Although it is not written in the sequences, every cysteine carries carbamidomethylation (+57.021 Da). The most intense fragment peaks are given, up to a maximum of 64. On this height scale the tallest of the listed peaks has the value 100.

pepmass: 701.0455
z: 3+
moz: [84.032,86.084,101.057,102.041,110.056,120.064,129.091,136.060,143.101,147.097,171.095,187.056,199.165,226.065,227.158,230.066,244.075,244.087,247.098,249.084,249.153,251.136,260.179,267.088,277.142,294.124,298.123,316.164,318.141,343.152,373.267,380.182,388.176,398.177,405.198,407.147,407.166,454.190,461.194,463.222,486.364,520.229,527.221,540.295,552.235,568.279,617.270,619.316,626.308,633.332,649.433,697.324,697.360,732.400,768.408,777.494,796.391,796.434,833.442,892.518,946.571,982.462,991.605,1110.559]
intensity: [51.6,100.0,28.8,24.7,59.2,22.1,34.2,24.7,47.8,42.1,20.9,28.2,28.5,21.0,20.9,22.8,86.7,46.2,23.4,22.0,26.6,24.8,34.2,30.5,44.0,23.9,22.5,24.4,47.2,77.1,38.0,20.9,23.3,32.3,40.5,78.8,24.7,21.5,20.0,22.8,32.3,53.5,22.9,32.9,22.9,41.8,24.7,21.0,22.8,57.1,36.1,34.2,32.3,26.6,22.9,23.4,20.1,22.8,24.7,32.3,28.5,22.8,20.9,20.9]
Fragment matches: 486.364 y4, 633.332 b6-64, 649.433 y5, 697.324 b6, 732.400 b7-64, 768.408 a7, 777.494 y6, 796.391 b7, 892.518 y7, 982.462 b9
Match: GIM(+15.99)LHEVGEQVDQYLLIK (fairly confident, 90%)
Formula: C94H153N23O29S; Bond coverage: 7 of 17; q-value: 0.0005; Measured neutral mass: 2100.115 Da; Residues whose order the peaks leave open: G1-E6, G8-E9, Q10-V11, L15-K18

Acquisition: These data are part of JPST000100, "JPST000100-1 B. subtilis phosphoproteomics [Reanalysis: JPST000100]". Organism(s): Bacillus subtilis. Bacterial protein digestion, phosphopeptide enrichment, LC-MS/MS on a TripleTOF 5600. Conditions of this sample: extract: phosphopeptide enrichment. Proteolytic enzyme: trypsin. Instrument of acquisition: TripleTOF 5600.